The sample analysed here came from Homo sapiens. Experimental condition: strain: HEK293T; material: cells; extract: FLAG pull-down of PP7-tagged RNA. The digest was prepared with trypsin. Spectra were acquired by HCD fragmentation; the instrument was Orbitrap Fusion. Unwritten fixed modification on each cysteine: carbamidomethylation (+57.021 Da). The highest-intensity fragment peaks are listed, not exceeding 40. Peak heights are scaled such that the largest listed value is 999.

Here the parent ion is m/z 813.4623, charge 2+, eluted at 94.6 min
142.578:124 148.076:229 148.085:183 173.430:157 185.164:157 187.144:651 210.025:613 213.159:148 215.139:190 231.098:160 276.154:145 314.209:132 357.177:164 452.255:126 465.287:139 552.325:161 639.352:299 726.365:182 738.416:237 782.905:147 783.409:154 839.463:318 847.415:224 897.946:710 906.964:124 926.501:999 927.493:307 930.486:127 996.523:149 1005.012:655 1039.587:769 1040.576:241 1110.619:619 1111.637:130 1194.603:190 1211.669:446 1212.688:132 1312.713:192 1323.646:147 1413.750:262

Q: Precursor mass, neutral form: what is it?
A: M = (m/z − 1.00728) × 2 = 1624.910 Da.

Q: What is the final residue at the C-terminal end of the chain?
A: Arginine (R).

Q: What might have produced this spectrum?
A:
1. VLTTTALSTVSSGVQR[Label:13C(6)] 0.99

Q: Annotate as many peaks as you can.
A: 185.16 a2, 187.14 internal LT-CO, 213.16 b2, 215.14 internal LT, 314.21 b3, 465.29 y4, 552.33 y5, 639.35 y6, 738.42 y7, 839.46 y8, 926.50 y9, 1039.59 y10, 1110.62 y11, 1211.67 y12, 1312.71 y13, 1413.75 y14